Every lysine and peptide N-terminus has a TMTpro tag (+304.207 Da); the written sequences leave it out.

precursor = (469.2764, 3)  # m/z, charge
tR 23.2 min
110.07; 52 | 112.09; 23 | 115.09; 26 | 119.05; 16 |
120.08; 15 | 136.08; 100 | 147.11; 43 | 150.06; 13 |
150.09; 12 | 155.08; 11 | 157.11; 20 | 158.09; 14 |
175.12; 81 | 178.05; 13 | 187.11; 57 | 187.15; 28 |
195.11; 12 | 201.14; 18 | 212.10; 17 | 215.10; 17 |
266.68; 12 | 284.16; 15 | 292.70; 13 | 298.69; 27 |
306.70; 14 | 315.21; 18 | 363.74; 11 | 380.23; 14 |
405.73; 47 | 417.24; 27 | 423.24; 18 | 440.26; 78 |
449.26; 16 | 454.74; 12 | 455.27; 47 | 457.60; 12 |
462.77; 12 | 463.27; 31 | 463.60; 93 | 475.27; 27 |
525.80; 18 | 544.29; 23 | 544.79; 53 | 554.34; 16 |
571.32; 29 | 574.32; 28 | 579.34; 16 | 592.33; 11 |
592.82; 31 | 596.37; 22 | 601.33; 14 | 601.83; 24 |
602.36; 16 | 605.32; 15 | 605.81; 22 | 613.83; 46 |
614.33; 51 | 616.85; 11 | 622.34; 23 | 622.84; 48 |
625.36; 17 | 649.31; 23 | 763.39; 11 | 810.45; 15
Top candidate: SRFDRPPAR
Probability: 0.90
Lower-ranked matches: none close
PTMs: only the fixed ones; Chemical formula: C55[13C]7H101N19[15N]2O16; Precursor mass error: +11.6 ppm; Backbone bonds with an ion: 3 of 8; Species: Mus musculus; Order taken from the database: S1-D4, P6-A8
Peak labels:
110.07; 52 (unassigned) | 112.09; 23 (immonium R-NH3) | 115.09; 26 (unassigned) | 119.05; 16 (unassigned) |
120.08; 15 (immonium F) | 136.08; 100 (unassigned) | 147.11; 43 (unassigned) | 150.06; 13 (unassigned) |
150.09; 12 (unassigned) | 155.08; 11 (unassigned) | 157.11; 20 (y1-H2O) | 158.09; 14 (y1-NH3) |
175.12; 81 (y1) | 178.05; 13 (unassigned) | 187.11; 57 (unassigned) | 187.15; 28 (unassigned) |
195.11; 12 (unassigned) | 201.14; 18 (unassigned) | 212.10; 17 (unassigned) | 215.10; 17 (unassigned) |
266.68; 12 (unassigned) | 284.16; 15 (unassigned) | 292.70; 13 (unassigned) | 298.69; 27 (y5(2+)) |
306.70; 14 (unassigned) | 315.21; 18 (unassigned) | 363.74; 11 (unassigned) | 380.23; 14 (unassigned) |
405.73; 47 (b4(2+)) | 417.24; 27 (unassigned) | 423.24; 18 (y4-NH3) | 440.26; 78 (y4) |
449.26; 16 (unassigned) | 454.74; 12 (unassigned) | 455.27; 47 (unassigned) | 457.60; 12 (unassigned) |
462.77; 12 (unassigned) | 463.27; 31 (prec-H2O(3+)) | 463.60; 93 (prec-NH3(3+)) | 475.27; 27 (b5-NH3(2+)) |
525.80; 18 (unassigned) | 544.29; 23 (unassigned) | 544.79; 53 (unassigned) | 554.34; 16 (unassigned) |
571.32; 29 (unassigned) | 574.32; 28 (unassigned) | 579.34; 16 (y5-NH3) | 592.33; 11 (unassigned) |
592.82; 31 (unassigned) | 596.37; 22 (y5) | 601.33; 14 (unassigned) | 601.83; 24 (unassigned) |
602.36; 16 (unassigned) | 605.32; 15 (unassigned) | 605.81; 22 (unassigned) | 613.83; 46 (unassigned) |
614.33; 51 (unassigned) | 616.85; 11 (unassigned) | 622.34; 23 (unassigned) | 622.84; 48 (unassigned) |
625.36; 17 (unassigned) | 649.31; 23 (unassigned) | 763.39; 11 (unassigned) | 810.45; 15 (b4)

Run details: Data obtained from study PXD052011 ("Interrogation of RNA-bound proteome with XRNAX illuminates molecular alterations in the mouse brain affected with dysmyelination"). Sample species: Mus musculus. Experimental condition: material: whole brain. The sample was digested using trypsin. Mass spectrometer: Q Exactive HF-X. Fragmentation method: HCD.